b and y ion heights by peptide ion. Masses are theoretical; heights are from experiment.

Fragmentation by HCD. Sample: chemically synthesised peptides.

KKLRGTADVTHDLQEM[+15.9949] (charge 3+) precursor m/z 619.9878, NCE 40
[
m=129.102 i=0.330 [b2++]
m=166.053 i=0.820 [y1]
m=257.197 i=0.030 [b2]
m=295.096 i=0.070 [y2]
m=378.248 i=0.020 [b7++]
m=423.154 i=0.020 [y3]
m=435.761 i=0.120 [b8++]
m=485.296 i=0.080 [b9++]
m=526.382 i=0.040 [b4]
m=535.819 i=0.150 [b10++]
m=604.349 i=0.180 [b11++]
m=661.862 i=1.000 [b12++]
m=718.404 i=0.210 [b13++]
m=755.489 i=0.030 [b7]
m=782.434 i=0.070 [b14++]
m=846.955 i=0.020 [b15++]
m=870.516 i=0.470 [b8]
m=969.584 i=0.120 [b9]
m=1070.632 i=0.130 [b10]
m=1207.691 i=0.010 [b11]
]

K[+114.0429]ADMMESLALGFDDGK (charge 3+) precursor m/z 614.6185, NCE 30
[
m=147.113 i=0.050 [y1]
m=204.134 i=0.110 [y2]
m=314.182 i=0.010 [b2]
m=319.161 i=0.100 [y3]
m=376.185 i=0.040 [y7++]
m=410.670 i=0.040 [b6++]
m=429.209 i=0.040 [b3]
m=434.188 i=0.110 [y4]
m=454.186 i=0.090 [b7++]
m=510.728 i=0.020 [b8++]
m=546.247 i=0.050 [b9++]
m=560.250 i=0.090 [b4]
m=581.257 i=0.150 [y5]
m=638.278 i=1.000 [y6]
m=691.290 i=0.130 [b5]
m=751.362 i=0.500 [y7]
m=820.333 i=0.130 [b6]
m=822.399 i=0.460 [y8]
m=907.365 i=0.310 [b7]
m=935.483 i=0.040 [y9]
m=1020.449 i=0.110 [b8]
m=1022.515 i=0.040 [y10]
m=1091.486 i=0.180 [b9]
m=1151.558 i=0.010 [y11]
]

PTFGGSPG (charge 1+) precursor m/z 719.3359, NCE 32
[
m=173.092 i=1.000 [y2]
m=199.108 i=0.530 [b2]
m=260.124 i=0.150 [y3]
m=346.176 i=0.150 [b3]
m=403.198 i=0.190 [b4]
m=547.251 i=0.520 [b6]
]

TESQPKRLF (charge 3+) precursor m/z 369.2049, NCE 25
[
m=166.086 i=0.120 [y1]
m=231.098 i=0.100 [b2]
m=279.170 i=0.010 [y2]
m=330.713 i=0.200 [y5++]
m=394.742 i=0.020 [y6++]
m=435.271 i=0.050 [y3]
m=438.259 i=0.860 [y7++]
m=470.764 i=0.010 [b8++]
m=502.780 i=1.000 [y8++]
m=563.366 i=0.030 [y4]
m=660.419 i=0.720 [y5]
m=788.478 i=0.020 [y6]
]

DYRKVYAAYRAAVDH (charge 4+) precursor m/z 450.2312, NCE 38
[
m=156.077 i=1.000 [y1]
m=271.104 i=0.300 [y2]
m=279.098 i=0.030 [b2]
m=282.150 i=0.020 [b4++]
m=331.685 i=0.100 [b5++]
m=334.677 i=0.010 [y6++]
m=370.172 i=0.050 [y3]
m=413.216 i=0.020 [b6++]
m=416.209 i=0.060 [y7++]
m=429.560 i=0.010 [b10+++]
m=435.199 i=0.080 [b3]
m=441.209 i=0.030 [y4]
m=451.728 i=0.160 [y8++]
m=487.246 i=0.230 [y9++]
m=507.276 i=0.010 [y13+++]
m=512.246 i=0.030 [y5]
m=563.294 i=0.260 [b4]
m=568.778 i=0.080 [y10++]
m=662.362 i=0.040 [b5]
m=668.347 i=0.020 [y6]
m=714.873 i=0.010 [b12++]
m=764.407 i=0.020 [b13++]
m=831.411 i=0.020 [y7]
m=902.448 i=0.030 [y8]
m=973.485 i=0.020 [y9]
]

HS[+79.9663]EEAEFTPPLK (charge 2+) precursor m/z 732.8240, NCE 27
[
m=147.113 i=0.110 [y1]
m=260.197 i=0.030 [y2]
m=305.065 i=0.150 [b2]
m=357.250 i=0.170 [y3]
m=434.107 i=0.040 [b3]
m=454.302 i=1.000 [y4]
m=506.176 i=0.030 [b8++]
m=555.350 i=0.100 [y5]
m=563.150 i=0.110 [b4]
m=634.187 i=0.080 [b5]
m=702.419 i=0.090 [y6]
m=763.229 i=0.110 [b6]
m=831.461 i=0.080 [y7]
m=902.498 i=0.110 [y8]
m=910.298 i=0.090 [b7]
m=1011.346 i=0.190 [b8]
m=1031.541 i=0.050 [y9]
m=1160.583 i=0.120 [y10]
m=1318.535 i=0.030 [b11]
m=1327.582 i=0.120 [y11]
]

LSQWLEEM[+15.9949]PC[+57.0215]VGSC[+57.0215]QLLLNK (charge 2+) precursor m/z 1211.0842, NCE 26
[
m=147.113 i=0.040 [y1]
m=261.156 i=0.490 [y2]
m=329.182 i=0.200 [b3]
m=374.240 i=0.520 [y3]
m=487.324 i=0.340 [y4]
m=515.261 i=0.370 [b4]
m=628.345 i=0.240 [b5]
m=757.388 i=0.180 [b6]
m=886.430 i=0.270 [b7]
m=888.497 i=0.120 [y7]
m=1032.551 i=0.620 [y9]
m=1131.619 i=0.060 [y10]
m=1388.703 i=1.000 [y12]
m=1535.738 i=0.230 [y13]
m=1664.781 i=0.140 [y14]
m=1793.823 i=0.060 [y15]
]

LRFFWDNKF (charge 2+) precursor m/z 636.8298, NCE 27
[
m=166.086 i=0.240 [y1]
m=270.192 i=0.120 [b2]
m=294.181 i=0.160 [y2]
m=408.224 i=0.280 [y3]
m=417.261 i=0.040 [b3]
m=523.251 i=0.080 [y4]
m=554.290 i=0.090 [b8++]
m=564.329 i=0.360 [b4]
m=709.330 i=0.030 [y5]
m=750.409 i=0.480 [b5]
m=865.436 i=1.000 [b6]
m=979.478 i=0.690 [b7]
m=1003.467 i=0.040 [y7]
m=1107.573 i=0.130 [b8]
]

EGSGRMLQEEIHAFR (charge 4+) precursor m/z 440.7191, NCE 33
[
m=175.119 i=0.213 [y1]
m=265.645 i=0.733 [y4++]
m=322.187 i=0.467 [y2]
m=386.709 i=0.067 [y6++]
m=393.224 i=0.894 [y3]
m=477.250 i=0.013 [y11+++]
m=496.258 i=0.173 [y12+++]
m=515.259 i=0.040 [y8++]
m=525.268 i=0.120 [y13+++]
m=530.283 i=1.000 [y4]
m=544.275 i=0.093 [y14+++]
m=571.801 i=0.027 [y9++]
m=643.367 i=0.280 [y5]
m=772.410 i=0.187 [y6]
m=859.409 i=0.013 [b8]
m=901.453 i=0.147 [y7]
m=988.452 i=0.040 [b9]
m=1029.511 i=0.013 [y8]
]

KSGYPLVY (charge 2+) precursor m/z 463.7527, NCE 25
[
m=182.081 i=0.950 [y1]
m=267.140 i=0.100 [b5++]
m=281.150 i=0.180 [y2]
m=323.682 i=0.040 [b6++]
m=373.216 i=0.020 [b7++]
m=436.219 i=0.130 [b4]
m=491.286 i=0.040 [y4]
m=533.272 i=0.100 [b5]
m=646.356 i=1.000 [b6]
m=745.424 i=0.850 [b7]
]

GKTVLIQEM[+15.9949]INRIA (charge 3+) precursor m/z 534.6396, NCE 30
[
m=186.124 i=0.591 [b2]
m=203.139 i=0.455 [y2]
m=287.171 i=0.091 [b3]
m=306.708 i=0.091 [b6++]
m=359.240 i=0.227 [y3]
m=367.205 i=0.136 [y6++]
m=386.240 i=0.318 [b4]
m=473.283 i=1.000 [y4]
m=495.755 i=0.182 [y8++]
m=499.324 i=0.909 [b5]
m=552.298 i=0.136 [y9++]
m=586.367 i=0.818 [y5]
m=612.408 i=0.636 [b6]
m=700.390 i=0.318 [b12++]
m=733.403 i=0.500 [y6]
m=740.466 i=0.091 [b7]
m=862.445 i=0.636 [y7]
m=869.509 i=0.091 [b8]
m=990.504 i=0.136 [y8]
m=1016.544 i=0.091 [b9]
]

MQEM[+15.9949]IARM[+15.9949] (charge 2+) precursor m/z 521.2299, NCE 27
[
m=166.053 i=0.250 [y1]
m=260.106 i=0.520 [b2]
m=322.154 i=0.130 [y2]
m=389.149 i=0.120 [b3]
m=391.680 i=0.030 [y6++]
m=393.191 i=0.270 [y3]
m=438.707 i=0.060 [b7++]
m=455.710 i=0.180 [y7++]
m=506.276 i=0.200 [y4]
m=536.184 i=0.080 [b4]
m=649.268 i=0.040 [b5]
m=653.311 i=0.250 [y5]
m=720.305 i=0.030 [b6]
m=782.354 i=1.000 [y6]
m=876.407 i=0.140 [b7]
m=910.412 i=0.130 [y7]
]

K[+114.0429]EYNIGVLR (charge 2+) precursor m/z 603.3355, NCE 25
[
m=175.119 i=0.110 [y1]
m=288.203 i=0.170 [y2]
m=372.188 i=0.270 [b2]
m=387.271 i=0.050 [y3]
m=444.293 i=0.350 [y4]
m=535.251 i=0.120 [b3]
m=557.377 i=0.110 [y5]
m=649.294 i=0.050 [b4]
m=671.420 i=0.270 [y6]
m=762.378 i=0.170 [b5]
m=819.400 i=0.040 [b6]
m=834.483 i=1.000 [y7]
m=918.468 i=0.080 [b7]
m=963.526 i=0.220 [y8]
m=1031.552 i=0.050 [b8]
]